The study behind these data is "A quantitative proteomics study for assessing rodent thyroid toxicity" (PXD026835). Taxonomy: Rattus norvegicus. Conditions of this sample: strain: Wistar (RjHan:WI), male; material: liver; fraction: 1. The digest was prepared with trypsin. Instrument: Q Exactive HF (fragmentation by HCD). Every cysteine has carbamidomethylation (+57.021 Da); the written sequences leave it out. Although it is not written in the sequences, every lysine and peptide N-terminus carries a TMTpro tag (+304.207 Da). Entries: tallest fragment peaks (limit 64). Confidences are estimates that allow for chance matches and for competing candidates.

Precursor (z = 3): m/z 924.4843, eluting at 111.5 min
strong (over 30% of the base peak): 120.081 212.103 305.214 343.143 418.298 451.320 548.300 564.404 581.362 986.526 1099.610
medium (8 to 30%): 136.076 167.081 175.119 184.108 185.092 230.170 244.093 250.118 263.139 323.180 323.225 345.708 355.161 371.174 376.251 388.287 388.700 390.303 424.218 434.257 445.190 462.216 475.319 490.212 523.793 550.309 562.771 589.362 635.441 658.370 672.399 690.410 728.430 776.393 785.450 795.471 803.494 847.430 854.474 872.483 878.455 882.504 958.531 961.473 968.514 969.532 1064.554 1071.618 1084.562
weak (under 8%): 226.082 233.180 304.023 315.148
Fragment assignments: 451.320 [y1]; 564.404 [y2]; 635.441 [y3]; 795.471 [y4]; 882.504 [y5]; 969.532 [y6]; 1084.562 [y7]; 418.298 [b1]; 581.362 [b2]; 728.430 [b3]; 785.450 [b4]; 872.483 [b5]; 986.526 [b6]; 1099.610 [b7]; 854.474 [b5-H2O]; 968.514 [b6-H2O]; 390.303 [a1]; 958.531 [a6]; 1071.618 [a7]; 184.108 [internal-PN-CO]; 212.103 [internal-PN]; 343.143 [internal-PNM]; 490.212 [internal-PNMF]; 120.081 [F immonium]; 136.076 [Y immonium]; 305.214 [tag ion]
Interpretation: IYFGSNIPNMFVDSSCALK (prob. 99%)
PTMs: only the fixed ones
Chemical formula: C113[13C]14H197N25[15N]4O35S2
Matched intensity: 62%
Bonds covered: 14 of 18
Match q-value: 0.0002
Organism: Rattus norvegicus
Precursor neutral mass: 2770.431 Da
Order taken from the database: P8-V12